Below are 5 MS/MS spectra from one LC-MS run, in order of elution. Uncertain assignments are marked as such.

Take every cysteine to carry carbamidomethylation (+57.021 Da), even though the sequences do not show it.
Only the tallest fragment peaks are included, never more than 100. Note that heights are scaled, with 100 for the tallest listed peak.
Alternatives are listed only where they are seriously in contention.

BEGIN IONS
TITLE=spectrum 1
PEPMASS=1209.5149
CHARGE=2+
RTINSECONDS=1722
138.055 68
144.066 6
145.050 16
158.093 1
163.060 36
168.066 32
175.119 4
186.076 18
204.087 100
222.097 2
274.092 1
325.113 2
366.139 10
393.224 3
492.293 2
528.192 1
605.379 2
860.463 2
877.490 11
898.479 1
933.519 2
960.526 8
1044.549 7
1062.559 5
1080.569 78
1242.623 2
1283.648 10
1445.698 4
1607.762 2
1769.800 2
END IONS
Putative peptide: N[Glycan:HexNAc2Hex7]GTLVAFR
How sure: fairly confident, 90%
Molecular formula: C97H160N14O56 | Share of listed intensity explained: 81%
Assignments: 175.119 -> y1 +R, 393.224 -> y3 +AF, 492.293 -> y4 +V, 605.379 -> y5 +L, 158.093 -> y1-NH3, 138.055 -> HexNAc fragment, 144.066 -> HexNAc fragment, 168.066 -> HexNAc-2H2O, 186.076 -> HexNAc-H2O, 204.087 -> HexNAc, 366.139 -> HexHexNAc, 528.192 -> Hex2HexNAc, 877.490 -> Y0, 1080.569 -> Y1, 1283.648 -> Y2, 1445.698 -> Y3, 1607.762 -> Y4, 1769.800 -> Y5

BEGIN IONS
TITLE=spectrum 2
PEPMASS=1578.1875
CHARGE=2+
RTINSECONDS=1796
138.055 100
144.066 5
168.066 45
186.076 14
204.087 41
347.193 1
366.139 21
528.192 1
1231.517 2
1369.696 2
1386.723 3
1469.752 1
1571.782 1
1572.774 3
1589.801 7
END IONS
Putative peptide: none found

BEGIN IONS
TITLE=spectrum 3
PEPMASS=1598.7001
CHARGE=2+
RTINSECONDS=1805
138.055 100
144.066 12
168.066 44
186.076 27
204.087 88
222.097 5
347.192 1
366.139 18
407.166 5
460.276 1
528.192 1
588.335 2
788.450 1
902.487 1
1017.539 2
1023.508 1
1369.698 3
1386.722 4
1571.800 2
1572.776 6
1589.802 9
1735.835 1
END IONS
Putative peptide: QELN[Glycan:HexNAc5Hex4Fuc1]NSLQLAEK
How sure: fairly confident, 90%
Molecular formula: C128H214N22O71 | Share of listed intensity explained: 93%
Assignments: 347.192 -> y3 +AEK, 460.276 -> y4 +L, 588.335 -> y5 +Q, 788.450 -> y7 +SL, 902.487 -> y8 +N, 1023.508 -> b9-NH3, 138.055 -> HexNAc fragment, 144.066 -> HexNAc fragment, 168.066 -> HexNAc-2H2O, 186.076 -> HexNAc-H2O, 204.087 -> HexNAc, 366.139 -> HexHexNAc, 528.192 -> Hex2HexNAc, 1386.722 -> Y0, 1589.802 -> Y1

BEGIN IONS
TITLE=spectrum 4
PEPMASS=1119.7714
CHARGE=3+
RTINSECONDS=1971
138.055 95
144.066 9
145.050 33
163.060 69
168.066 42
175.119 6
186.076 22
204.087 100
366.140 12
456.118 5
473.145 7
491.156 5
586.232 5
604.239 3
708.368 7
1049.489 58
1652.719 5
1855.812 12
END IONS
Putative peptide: CN[Glycan:HexNAc2Hex8]DTIPEDYEIQR with an M+2 precursor
How sure: fairly confident, 90%
Molecular formula: C132H211N21O77S | Share of listed intensity explained: 78%
Assignments: 175.119 -> y1 +R, 708.368 -> y5, 1049.489 -> y8 +PED, 491.156 -> b4, 604.239 -> b5 +I, 473.145 -> b4-H2O, 586.232 -> b5-H2O, 138.055 -> HexNAc fragment, 144.066 -> HexNAc fragment, 168.066 -> HexNAc-2H2O, 186.076 -> HexNAc-H2O, 204.087 -> HexNAc, 366.140 -> HexHexNAc, 1652.719 -> Y0, 1855.812 -> Y1

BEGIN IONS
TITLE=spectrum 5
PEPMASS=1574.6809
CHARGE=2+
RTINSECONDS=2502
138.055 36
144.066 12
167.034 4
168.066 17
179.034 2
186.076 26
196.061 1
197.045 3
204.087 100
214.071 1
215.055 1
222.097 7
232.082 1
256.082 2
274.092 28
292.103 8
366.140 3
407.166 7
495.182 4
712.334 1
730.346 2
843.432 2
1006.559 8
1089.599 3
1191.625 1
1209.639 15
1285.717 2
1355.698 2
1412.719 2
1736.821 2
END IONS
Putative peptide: not identified

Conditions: The sample derives from Equus caballus. Recorded for this sample: material: synovial fluid; health: osteochondrosis; extract: ProteoMiner low-abundance protein enrichment, on-bead tryptic digest. Proteins were proteolysed with trypsin. Spectra from Q Exactive.